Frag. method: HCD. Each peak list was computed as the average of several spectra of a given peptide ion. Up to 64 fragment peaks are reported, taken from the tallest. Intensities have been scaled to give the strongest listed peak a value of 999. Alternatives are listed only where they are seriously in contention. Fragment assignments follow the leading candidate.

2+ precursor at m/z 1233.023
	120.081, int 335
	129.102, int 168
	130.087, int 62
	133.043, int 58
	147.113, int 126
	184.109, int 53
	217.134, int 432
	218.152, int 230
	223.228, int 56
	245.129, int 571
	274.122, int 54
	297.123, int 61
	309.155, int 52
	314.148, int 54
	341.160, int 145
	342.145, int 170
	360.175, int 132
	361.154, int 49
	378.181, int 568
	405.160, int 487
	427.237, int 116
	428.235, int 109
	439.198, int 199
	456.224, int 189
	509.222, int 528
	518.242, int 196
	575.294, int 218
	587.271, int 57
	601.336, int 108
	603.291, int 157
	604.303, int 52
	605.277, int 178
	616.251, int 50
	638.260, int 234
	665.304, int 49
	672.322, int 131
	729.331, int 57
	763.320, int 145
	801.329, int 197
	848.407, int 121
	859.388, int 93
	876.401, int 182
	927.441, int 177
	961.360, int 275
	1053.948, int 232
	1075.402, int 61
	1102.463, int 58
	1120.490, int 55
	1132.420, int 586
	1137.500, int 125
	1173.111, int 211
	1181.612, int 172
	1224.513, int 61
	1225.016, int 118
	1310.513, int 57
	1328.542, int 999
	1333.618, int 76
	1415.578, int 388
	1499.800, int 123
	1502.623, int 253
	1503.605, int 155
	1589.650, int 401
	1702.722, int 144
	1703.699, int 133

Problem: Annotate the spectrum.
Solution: 120.081: F immonium | 129.102: y1-H2O+ | 130.087: y1-NH3+ | 133.043: C(cam) immonium | 147.113: y1+ | 217.134: a2+ | 218.152: y2+ | 245.129: b2+ | 274.122: internal C(+57.02)L | 309.155: internal PNP | 341.160: b3-H2O+ | 342.145: b3-NH3+ | 360.175: y3-H2O+ | 361.154: y3-NH3+ | 378.181: y3+ | 405.160: internal PFC(+57.02) | 428.235: a4+ | 439.198: b4-NH3+ | 456.224: b4+ | 509.222: y4+ | 518.242: internal PFC(+57.02)L | 575.294: a5+ | 603.291: b5+ | 604.303: b5+ iso1 | 605.277: internal PFC(+57.02)LS | 616.251: y10++ | 638.260: y5+ | 729.331: internal PNPFC(+57.02)L | 763.320: b6+ | 801.329: y6+ | 848.407: a7+ | 859.388: b7-NH3+ | 876.401: b7+ | 961.360: y7+ | 1053.948: y18++ | 1075.402: y8+ | 1102.463: y19-NH3++ | 1120.490: b10-NH3+ | 1132.420: y9+ | 1137.500: b10+ | 1224.513: precursor-NH3++ | 1225.016: precursor-NH3++ iso1 | 1328.542: y11+ | 1333.618: b12+ | 1415.578: y12+ | 1502.623: y13+ | 1503.605: y13+ iso1 | 1589.650: y14+ | 1702.722: y15+ | 1703.699: y15+ iso1

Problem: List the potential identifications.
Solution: {"FPNPFC(+57.02)LSSSPVGNC(+57.02)YEMC(+57.02)AK": "almost certain, 99%"}